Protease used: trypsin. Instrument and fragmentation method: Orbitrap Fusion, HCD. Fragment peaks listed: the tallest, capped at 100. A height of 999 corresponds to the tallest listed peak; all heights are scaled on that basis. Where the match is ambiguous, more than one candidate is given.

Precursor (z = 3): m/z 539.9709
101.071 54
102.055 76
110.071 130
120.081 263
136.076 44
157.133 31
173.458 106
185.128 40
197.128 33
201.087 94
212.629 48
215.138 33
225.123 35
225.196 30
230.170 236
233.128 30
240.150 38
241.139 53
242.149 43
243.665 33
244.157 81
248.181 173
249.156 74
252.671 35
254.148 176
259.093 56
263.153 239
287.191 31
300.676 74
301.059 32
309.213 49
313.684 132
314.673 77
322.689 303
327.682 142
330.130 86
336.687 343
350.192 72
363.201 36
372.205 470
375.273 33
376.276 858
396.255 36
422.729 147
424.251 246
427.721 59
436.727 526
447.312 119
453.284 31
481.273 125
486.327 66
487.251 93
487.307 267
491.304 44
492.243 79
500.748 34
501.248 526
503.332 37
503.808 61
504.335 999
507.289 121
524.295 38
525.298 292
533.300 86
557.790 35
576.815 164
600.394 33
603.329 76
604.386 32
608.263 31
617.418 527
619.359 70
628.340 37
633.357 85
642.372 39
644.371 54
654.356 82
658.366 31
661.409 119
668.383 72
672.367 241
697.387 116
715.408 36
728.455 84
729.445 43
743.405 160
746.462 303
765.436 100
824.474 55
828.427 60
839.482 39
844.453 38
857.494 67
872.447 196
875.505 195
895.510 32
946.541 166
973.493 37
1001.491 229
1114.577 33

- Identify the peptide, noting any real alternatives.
  [TMT6plex]-GHTFAEELQK[TMT6plex]
Est. probability: 99%
Close rivals: none

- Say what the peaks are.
  101.071 -> imm Q; 102.055 -> imm E; 110.071 -> imm H; 120.081 -> imm F; 201.087 -> internal AE; 212.629 -> b2(2+); 230.170 -> intact tag; 242.149 -> internal LQ; 244.157 -> y2-NH3(2+); 252.671 -> y2(2+); 254.148 -> b3-H2O(2+); 259.093 -> internal EE; 263.153 -> b3(2+); 287.191 -> b1; 309.213 -> y3(2+); 327.682 -> b4-H2O(2+); 330.130 -> internal AEE; 336.687 -> b4(2+); 363.201 -> b5-H2O(2+); 372.205 -> b5(2+); 376.276 -> y1; 396.255 -> a2; 424.251 -> b2; 427.721 -> b6-H2O(2+); 436.727 -> b6(2+); 486.327 -> y2-H2O; 487.307 -> y2-NH3; 492.243 -> b7-H2O(2+); 501.248 -> b7(2+); 504.335 -> y2; 507.289 -> b3-H2O; 525.298 -> b3; 557.790 -> b8(2+); 600.394 -> y3-NH3; 617.418 -> y3; 644.371 -> a4; 654.356 -> b4-H2O; 672.367 -> b4; 715.408 -> a5; 728.455 -> y4-H2O; 743.405 -> b5; 746.462 -> y4; 844.453 -> a6; 857.494 -> y5-H2O; 872.447 -> b6; 875.505 -> y5; 946.541 -> y6; 973.493 -> a7; 1001.491 -> b7; 1114.577 -> b8

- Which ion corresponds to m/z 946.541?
  m/z 946.541 is due to y6, that is, the last 6 residues (AEELQK), charge 1+.